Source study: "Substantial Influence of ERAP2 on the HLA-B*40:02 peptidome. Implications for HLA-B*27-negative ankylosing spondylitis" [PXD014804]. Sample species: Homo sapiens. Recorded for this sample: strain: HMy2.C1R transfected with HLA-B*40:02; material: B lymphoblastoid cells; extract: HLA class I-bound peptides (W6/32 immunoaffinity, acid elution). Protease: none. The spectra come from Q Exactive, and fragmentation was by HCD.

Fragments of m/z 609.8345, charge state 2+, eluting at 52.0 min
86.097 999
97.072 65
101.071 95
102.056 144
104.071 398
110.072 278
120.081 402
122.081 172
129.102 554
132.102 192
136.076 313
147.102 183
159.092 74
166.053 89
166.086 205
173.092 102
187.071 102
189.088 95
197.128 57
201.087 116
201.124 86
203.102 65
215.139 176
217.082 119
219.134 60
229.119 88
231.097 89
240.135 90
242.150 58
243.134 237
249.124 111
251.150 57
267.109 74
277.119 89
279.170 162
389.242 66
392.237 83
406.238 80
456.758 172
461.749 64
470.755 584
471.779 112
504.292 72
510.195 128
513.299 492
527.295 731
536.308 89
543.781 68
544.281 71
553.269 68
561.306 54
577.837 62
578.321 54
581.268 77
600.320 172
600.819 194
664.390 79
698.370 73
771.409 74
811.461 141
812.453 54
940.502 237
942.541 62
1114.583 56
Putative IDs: {"FEKRHIEIF": "very strong, 99%"}
Monoisotopic mass: 1217.6557 Da
Mass error: -1.0 ppm
Explained intensity: 49%
Organism: Homo sapiens
Measured neutral mass: 1217.654 Da
Stretches of unproven order: K3-R4
Interpreted peaks:
86.097: L/I immonium
102.056: E immonium
110.072: H immonium
120.081: F immonium
166.086: y(1)
215.139: int. IE-CO
243.134: int. IE
249.124: a(2)
251.150: int. HI
277.119: b(2)
279.170: y(2)
406.238: b(6)++
461.749: b(7)-H2O++
470.755: b(7)++
471.779: y(7)++
527.295: b(8)++
536.308: y(8)++
544.281: b(4)-NH3
561.306: b(4)
698.370: b(5)
811.461: b(6)
940.502: b(7)
942.541: y(7)